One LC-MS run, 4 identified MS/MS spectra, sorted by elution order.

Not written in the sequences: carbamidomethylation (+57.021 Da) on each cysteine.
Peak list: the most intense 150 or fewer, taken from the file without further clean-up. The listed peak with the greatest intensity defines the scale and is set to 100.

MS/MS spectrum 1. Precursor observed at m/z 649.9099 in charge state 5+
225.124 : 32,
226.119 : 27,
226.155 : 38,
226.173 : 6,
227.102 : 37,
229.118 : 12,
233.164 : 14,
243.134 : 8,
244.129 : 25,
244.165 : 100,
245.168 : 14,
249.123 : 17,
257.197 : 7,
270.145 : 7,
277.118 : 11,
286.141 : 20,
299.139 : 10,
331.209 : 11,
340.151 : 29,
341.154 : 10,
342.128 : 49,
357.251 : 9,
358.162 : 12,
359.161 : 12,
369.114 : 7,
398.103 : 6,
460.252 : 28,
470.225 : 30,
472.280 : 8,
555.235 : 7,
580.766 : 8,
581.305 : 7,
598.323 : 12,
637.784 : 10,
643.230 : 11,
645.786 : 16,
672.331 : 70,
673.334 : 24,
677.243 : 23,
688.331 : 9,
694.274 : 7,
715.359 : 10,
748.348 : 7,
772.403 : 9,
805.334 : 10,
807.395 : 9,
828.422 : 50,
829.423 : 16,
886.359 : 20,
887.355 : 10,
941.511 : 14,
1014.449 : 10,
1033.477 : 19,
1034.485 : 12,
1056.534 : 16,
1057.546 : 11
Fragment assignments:
m/z 244.17: y2
m/z 342.13: internal-PED
m/z 226.16: b2
m/z 227.10: b4-NH3++
m/z 470.23: b4
m/z 677.24: internal-PEGYDD
m/z 886.36: b7
m/z 1033.48: y9
m/z 645.79: b10++
m/z 245.17: y2 isotope
m/z 1034.49: y9 isotope
m/z 598.32: internal-PEDKK
m/z 1014.45: b8
m/z 887.36: b7 isotope
m/z 357.25: y3
m/z 807.40: y7
m/z 472.28: y4
m/z 581.31: y10++
Leading candidate: KPEDWDDKEFIPDPEDKKPEGYDDIPK
Conf.: strong

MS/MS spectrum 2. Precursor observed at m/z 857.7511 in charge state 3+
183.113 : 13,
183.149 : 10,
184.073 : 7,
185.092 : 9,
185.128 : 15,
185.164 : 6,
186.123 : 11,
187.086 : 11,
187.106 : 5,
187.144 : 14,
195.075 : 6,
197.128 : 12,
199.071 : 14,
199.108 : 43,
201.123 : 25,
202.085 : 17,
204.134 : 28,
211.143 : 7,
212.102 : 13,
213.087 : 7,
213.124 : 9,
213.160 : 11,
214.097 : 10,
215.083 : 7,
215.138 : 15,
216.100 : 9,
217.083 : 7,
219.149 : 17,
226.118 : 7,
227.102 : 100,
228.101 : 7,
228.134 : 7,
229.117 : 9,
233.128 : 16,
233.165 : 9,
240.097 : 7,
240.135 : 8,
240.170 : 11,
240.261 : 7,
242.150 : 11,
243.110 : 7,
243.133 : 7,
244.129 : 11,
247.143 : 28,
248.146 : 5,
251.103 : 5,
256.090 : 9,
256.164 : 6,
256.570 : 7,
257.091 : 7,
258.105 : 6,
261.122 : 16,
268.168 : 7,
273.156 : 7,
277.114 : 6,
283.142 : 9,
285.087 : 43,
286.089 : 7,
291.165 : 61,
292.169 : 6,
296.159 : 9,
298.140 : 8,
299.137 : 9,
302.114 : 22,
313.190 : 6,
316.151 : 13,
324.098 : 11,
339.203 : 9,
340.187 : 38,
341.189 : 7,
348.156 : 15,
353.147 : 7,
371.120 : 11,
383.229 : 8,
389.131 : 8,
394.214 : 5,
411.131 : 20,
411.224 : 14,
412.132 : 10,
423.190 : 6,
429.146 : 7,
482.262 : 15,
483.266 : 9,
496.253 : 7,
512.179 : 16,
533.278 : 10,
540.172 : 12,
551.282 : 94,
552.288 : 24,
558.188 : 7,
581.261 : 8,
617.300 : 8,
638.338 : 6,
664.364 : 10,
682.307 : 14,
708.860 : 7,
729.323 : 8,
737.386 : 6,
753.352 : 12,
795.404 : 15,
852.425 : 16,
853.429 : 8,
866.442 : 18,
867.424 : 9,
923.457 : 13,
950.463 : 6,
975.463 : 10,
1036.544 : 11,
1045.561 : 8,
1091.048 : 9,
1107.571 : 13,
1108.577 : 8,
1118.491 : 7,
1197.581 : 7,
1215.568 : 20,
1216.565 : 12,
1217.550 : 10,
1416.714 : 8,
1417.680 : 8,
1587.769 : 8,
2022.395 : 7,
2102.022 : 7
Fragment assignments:
m/z 551.28: y5
m/z 291.17: y3
m/z 204.13: y2
m/z 552.29: y5 isotope
m/z 302.11: b2
m/z 482.26: y9++
m/z 186.12: y2-H2O
m/z 664.36: y6
m/z 1416.71: y14
m/z 708.86: y14++
m/z 273.16: y3-H2O
m/z 292.17: y3 isotope
m/z 187.11: y2-NH3
Leading candidate: WDGSEPELAAVATGSHIDAIPYSGK
Conf.: strong

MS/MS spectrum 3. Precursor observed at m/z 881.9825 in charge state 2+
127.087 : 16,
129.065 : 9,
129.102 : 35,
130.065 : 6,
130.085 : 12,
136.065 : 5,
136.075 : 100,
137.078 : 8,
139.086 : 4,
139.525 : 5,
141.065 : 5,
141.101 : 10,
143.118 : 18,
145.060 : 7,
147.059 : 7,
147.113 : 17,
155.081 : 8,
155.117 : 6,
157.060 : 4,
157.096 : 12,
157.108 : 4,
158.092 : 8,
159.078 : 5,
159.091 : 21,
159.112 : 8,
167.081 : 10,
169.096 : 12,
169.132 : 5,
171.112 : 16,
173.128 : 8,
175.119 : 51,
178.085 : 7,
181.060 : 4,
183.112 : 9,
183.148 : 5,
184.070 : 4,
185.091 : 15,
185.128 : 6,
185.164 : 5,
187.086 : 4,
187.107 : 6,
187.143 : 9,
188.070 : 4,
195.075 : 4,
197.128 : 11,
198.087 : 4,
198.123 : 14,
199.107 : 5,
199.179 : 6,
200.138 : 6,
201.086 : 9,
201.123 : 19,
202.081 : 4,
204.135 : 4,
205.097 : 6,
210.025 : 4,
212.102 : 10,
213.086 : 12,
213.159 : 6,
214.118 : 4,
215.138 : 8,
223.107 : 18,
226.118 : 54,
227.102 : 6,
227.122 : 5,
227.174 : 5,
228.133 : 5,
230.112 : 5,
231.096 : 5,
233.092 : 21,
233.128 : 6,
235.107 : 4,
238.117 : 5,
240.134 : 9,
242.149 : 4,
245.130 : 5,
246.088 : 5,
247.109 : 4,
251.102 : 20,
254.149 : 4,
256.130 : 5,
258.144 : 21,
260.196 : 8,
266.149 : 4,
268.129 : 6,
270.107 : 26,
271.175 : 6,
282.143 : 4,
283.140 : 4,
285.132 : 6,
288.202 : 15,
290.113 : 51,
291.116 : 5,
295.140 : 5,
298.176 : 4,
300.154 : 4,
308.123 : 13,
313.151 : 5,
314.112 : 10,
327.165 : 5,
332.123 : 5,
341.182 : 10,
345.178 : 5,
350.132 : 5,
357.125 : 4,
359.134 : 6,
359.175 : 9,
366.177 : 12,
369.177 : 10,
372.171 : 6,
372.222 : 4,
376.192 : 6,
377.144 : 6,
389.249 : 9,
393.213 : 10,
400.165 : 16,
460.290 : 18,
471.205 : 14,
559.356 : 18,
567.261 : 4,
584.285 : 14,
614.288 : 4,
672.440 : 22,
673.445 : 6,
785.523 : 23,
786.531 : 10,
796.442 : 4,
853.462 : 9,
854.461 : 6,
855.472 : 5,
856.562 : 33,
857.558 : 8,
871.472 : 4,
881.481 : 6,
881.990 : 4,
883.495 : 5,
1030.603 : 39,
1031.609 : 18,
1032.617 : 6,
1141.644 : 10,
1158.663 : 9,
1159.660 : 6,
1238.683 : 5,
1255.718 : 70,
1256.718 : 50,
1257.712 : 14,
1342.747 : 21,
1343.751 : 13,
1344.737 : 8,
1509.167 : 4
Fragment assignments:
m/z 136.08: Imm-Y
m/z 175.12: y1
m/z 290.11: b3-H2O
m/z 856.56: y8
m/z 785.52: y7
m/z 672.44: y6
m/z 1342.75: y12
m/z 258.14: internal-SGL
m/z 233.09: b2-H2O
m/z 251.10: b2
m/z 559.36: y5
m/z 223.11: a2
m/z 460.29: y4
m/z 288.20: y2
m/z 308.12: b3
m/z 1343.75: y12 isotope
m/z 786.53: y7 isotope
m/z 240.13: internal-SGL-H2O
m/z 389.25: y3
m/z 158.09: y1-NH3
m/z 857.56: y8 isotope
m/z 137.08: Imm-Y isotope
m/z 673.45: y6 isotope
m/z 271.18: y2-NH3
m/z 327.17: internal-TPQ
m/z 291.12: b3-H2O isotope
m/z 157.11: y1-H2O
m/z 372.22: y3-NH3
Leading candidate: YSGLTPQCAIIVATIR
Conf.: very strong

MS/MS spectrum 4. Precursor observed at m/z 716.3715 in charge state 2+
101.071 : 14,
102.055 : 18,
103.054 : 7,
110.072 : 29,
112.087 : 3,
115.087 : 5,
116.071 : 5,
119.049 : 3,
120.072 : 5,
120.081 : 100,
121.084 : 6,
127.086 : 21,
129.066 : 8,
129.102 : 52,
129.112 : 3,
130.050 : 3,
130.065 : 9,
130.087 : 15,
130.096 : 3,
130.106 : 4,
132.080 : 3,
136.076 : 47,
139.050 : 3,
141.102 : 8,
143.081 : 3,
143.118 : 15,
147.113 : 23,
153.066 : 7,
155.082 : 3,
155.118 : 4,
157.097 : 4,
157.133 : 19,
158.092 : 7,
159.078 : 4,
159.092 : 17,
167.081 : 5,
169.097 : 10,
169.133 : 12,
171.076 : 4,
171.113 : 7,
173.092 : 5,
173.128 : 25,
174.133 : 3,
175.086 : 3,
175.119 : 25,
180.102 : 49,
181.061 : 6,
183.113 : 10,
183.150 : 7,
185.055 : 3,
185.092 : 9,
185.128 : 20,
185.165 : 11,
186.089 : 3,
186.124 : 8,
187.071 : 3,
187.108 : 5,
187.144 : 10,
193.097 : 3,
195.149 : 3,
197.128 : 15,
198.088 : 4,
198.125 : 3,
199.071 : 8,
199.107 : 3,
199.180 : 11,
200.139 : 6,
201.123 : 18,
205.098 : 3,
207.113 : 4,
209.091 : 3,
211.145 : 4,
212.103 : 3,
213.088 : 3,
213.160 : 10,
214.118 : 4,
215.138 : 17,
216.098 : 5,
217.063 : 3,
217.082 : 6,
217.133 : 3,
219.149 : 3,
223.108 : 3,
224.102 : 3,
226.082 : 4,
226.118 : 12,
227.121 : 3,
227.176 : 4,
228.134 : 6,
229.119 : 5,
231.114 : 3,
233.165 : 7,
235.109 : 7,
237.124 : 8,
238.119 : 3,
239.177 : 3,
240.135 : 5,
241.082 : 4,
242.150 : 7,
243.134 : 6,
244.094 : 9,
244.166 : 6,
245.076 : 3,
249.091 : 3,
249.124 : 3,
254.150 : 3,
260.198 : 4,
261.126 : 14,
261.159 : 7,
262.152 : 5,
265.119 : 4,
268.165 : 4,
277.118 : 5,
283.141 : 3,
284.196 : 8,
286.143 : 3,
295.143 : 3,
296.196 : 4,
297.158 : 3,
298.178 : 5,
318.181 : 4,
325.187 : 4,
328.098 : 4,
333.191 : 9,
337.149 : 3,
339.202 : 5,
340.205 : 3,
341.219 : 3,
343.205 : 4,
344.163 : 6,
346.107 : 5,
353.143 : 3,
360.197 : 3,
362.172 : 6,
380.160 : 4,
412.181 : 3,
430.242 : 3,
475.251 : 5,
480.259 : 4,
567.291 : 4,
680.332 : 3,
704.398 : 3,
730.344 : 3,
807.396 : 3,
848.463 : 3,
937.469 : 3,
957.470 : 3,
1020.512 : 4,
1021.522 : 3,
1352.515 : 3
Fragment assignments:
m/z 120.08: Imm-F
m/z 129.10: y1-H2O
m/z 136.08: Imm-Y
m/z 147.11: y1
m/z 159.09: Imm-W
m/z 130.09: y1-NH3
m/z 197.13: b2-CH4SO
m/z 261.13: b2
m/z 333.19: y2
m/z 242.15: internal-LAG
m/z 228.13: internal-AGV
m/z 362.17: b3
m/z 121.08: Imm-F isotope
m/z 344.16: b3-H2O
m/z 475.25: b4
m/z 567.29: y4
m/z 480.26: y3
m/z 957.47: y8
m/z 730.34: y5
m/z 341.22: internal-LAGV
Leading candidate: LM[+15.9949]TLAGVYSFWK
Conf.: very strong

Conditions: Cleavage enzyme: trypsin. Fragmentation type: HCD.